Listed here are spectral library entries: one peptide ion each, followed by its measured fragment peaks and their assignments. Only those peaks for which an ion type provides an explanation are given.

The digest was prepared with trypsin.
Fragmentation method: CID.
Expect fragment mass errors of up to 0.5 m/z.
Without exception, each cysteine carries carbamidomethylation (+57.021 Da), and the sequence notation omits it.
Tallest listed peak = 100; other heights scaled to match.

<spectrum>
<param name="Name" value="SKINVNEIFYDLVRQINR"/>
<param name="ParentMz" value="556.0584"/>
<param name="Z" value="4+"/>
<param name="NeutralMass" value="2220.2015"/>
<mz_array>449.80 523.31 530.19 588.87 662.54 718.78 785.34</mz_array>
<intensity_array>21 9 10 31 100 10 11</intensity_array>
<annotation>"b8^2 or y7^2" "b9^2" "y4" "y9^2" "y10^2 or b11^2" "b12^2 or y11^2" "y6 or b7"</annotation>
</spectrum>
Certainty: very strong, 99%

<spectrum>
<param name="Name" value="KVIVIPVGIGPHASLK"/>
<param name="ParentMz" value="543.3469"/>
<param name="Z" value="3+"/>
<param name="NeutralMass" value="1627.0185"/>
<mz_array>325.70 341.12 355.23 411.80 440.51 528.46 553.24 595.00 644.76 652.37 701.10 709.29 710.31 749.45 750.62 806.50 879.40 1075.56</mz_array>
<intensity_array>18 18 32 21 39 53 42 47 41 52 70 100 22 17 99 22 34 18</intensity_array>
<annotation>"b6^2" "b3" "y7^2" "y8^2" "y9^2" "b11-H2O^2" "b5" "y12^2" "y13^2" "y6" "y14^2" "y7" "y7+i" "b7" "y15^2" "b8" "y9" "y11"</annotation>
</spectrum>
Certainty: very strong, 99%